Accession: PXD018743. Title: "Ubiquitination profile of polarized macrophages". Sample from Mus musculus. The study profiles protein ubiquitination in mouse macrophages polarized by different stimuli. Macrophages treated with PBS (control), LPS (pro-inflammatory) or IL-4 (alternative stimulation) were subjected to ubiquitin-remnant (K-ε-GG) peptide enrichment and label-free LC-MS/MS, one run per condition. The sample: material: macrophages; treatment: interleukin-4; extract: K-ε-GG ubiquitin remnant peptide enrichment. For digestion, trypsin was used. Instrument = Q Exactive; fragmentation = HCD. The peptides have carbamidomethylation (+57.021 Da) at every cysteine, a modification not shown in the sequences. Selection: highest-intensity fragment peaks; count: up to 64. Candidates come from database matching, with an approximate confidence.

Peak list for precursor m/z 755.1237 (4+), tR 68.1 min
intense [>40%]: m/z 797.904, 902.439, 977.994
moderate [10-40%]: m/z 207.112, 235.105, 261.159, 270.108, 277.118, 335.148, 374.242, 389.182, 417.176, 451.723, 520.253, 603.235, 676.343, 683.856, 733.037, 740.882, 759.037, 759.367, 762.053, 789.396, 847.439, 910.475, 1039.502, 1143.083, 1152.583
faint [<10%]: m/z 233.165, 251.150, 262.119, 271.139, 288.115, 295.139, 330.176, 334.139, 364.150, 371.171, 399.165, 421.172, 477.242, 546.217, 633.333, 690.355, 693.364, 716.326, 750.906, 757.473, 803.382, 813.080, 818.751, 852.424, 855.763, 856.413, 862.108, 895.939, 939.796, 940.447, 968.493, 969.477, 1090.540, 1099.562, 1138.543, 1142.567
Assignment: EASFEGISK(+114.04)FNVNNTILHPEIVECR (confident)
Formula: C131H205N37O43S | Calculated monoisotopic mass: 3016.4713 Da | Mass error: -1.8 ppm | Intensity explained: 74% | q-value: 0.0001 | Taxon: Mus musculus | Measured neutral mass: 3016.466 Da | Residues whose order the peaks leave open: E1-A2, F4-E5, G6-I7, F10-N11, P19-E20, I21-E23, C24-R25
Ion assignments:
y(7) 902.439
y(13)++ 797.904
y(16)++ 977.994
y(8) 1039.502
internal SF-CO 207.112
y(9) 1152.583
y(2) 335.148
y(14)++ 847.439
y(12)++ 740.882
b(6)-H2O 603.235
y(8)++ 520.253
internal SF 235.105
y(18)+++ 762.053
internal FE 277.118
y(13)-NH3++ 789.396
y(11)++ 683.856
b(3)-H2O 270.108
b(4)-H2O 417.176
y(7)++ 451.723
y(17)+++ 733.037
y(5) 676.343
internal FEG 334.139
y(20)+++ 818.751
internal LH 251.150
y(18)++ 1142.567
y(15)-NH3++ 895.939
internal SK(+114.04)F 477.242
internal SFE 364.150
b(7)-H2O 716.326
internal SK(+114.04) 330.176
y(23)+++ 939.796
y(17)-NH3++ 1090.540
b(3) 288.115
y(16)-NH3++ 969.477
internal SFEG 421.172
b(5)-H2O 546.217
y(10)++ 633.333
internal FN 262.119